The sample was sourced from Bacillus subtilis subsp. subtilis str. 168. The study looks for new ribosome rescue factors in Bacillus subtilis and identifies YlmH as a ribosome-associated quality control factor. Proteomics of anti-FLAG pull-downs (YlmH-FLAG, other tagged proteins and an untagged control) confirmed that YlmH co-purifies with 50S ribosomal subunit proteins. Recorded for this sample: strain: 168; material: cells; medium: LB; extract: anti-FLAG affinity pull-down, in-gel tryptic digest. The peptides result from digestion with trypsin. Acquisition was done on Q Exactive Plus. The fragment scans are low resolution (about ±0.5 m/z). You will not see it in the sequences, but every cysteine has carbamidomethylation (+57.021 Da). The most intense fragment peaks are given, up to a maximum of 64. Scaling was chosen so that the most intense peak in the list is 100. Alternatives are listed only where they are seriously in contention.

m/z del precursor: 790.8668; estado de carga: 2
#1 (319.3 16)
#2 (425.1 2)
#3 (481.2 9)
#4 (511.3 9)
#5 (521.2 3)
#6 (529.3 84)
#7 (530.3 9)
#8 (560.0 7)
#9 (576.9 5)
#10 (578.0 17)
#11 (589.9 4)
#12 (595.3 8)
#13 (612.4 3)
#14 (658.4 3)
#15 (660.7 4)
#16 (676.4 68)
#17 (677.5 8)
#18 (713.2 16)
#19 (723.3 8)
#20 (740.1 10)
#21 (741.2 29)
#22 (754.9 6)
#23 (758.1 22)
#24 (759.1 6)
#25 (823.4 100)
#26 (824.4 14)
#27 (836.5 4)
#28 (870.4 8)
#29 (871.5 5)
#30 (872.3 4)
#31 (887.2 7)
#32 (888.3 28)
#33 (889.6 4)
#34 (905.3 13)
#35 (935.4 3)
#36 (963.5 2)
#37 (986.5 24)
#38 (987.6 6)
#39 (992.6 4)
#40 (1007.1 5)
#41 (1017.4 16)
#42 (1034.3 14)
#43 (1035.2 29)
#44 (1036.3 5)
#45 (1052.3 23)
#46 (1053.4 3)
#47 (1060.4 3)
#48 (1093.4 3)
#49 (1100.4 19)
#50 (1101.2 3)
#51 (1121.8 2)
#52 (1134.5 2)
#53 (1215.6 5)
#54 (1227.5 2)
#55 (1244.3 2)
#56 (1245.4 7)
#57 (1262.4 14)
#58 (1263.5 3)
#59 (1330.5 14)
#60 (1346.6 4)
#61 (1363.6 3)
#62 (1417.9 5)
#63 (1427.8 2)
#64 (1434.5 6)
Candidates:
* YSDDNYFFPITAK, probability 99%
Modified residues: none | Molecular formula: C75H101N15O23 | Calculated monoisotopic mass: 1579.7195 Da | Explained intensity: 83% | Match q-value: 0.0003
Explained peaks:
#1 (319.3 16) (y3)
#2 (425.1 2) (?)
#3 (481.2 9) (b4)
#4 (511.3 9) (y5-H2O)
#5 (521.2 3) (?)
#6 (529.3 84) (y5)
#7 (530.3 9) (y5 M+1)
#8 (560.0 7) (?)
#9 (576.9 5) (?)
#10 (578.0 17) (b5-NH3)
#11 (589.9 4) (?)
#12 (595.3 8) (b5)
#13 (612.4 3) (?)
#14 (658.4 3) (y6-H2O)
#15 (660.7 4) (?)
#16 (676.4 68) (y6)
#17 (677.5 8) (y6 M+1)
#18 (713.2 16) (?)
#19 (723.3 8) (?)
#20 (740.1 10) (b6-H2O)
#21 (741.2 29) (b6-NH3)
#22 (754.9 6) (?)
#23 (758.1 22) (b6)
#24 (759.1 6) (b6 M+1)
#25 (823.4 100) (y7)
#26 (824.4 14) (y7 M+1)
#27 (836.5 4) (?)
#28 (870.4 8) (?)
#29 (871.5 5) (?)
#30 (872.3 4) (?)
#31 (887.2 7) (b7-H2O)
#32 (888.3 28) (b7-NH3)
#33 (889.6 4) (?)
#34 (905.3 13) (b7)
#35 (935.4 3) (?)
#36 (963.5 2) (?)
#37 (986.5 24) (y8)
#38 (987.6 6) (y8 M+1)
#39 (992.6 4) (?)
#40 (1007.1 5) (?)
#41 (1017.4 16) (?)
#42 (1034.3 14) (b8-H2O)
#43 (1035.2 29) (b8-NH3)
#44 (1036.3 5) (b8-NH3 M+1)
#45 (1052.3 23) (b8)
#46 (1053.4 3) (b8 M+1)
#47 (1060.4 3) (?)
#48 (1093.4 3) (?)
#49 (1100.4 19) (y9)
#50 (1101.2 3) (y9 M+1)
#51 (1121.8 2) (?)
#52 (1134.5 2) (?)
#53 (1215.6 5) (y10)
#54 (1227.5 2) (?)
#55 (1244.3 2) (?)
#56 (1245.4 7) (b10-NH3)
#57 (1262.4 14) (b10)
#58 (1263.5 3) (b10 M+1)
#59 (1330.5 14) (y11)
#60 (1346.6 4) (b11-NH3)
#61 (1363.6 3) (b11)
#62 (1417.9 5) (?)
#63 (1427.8 2) (?)
#64 (1434.5 6) (b12)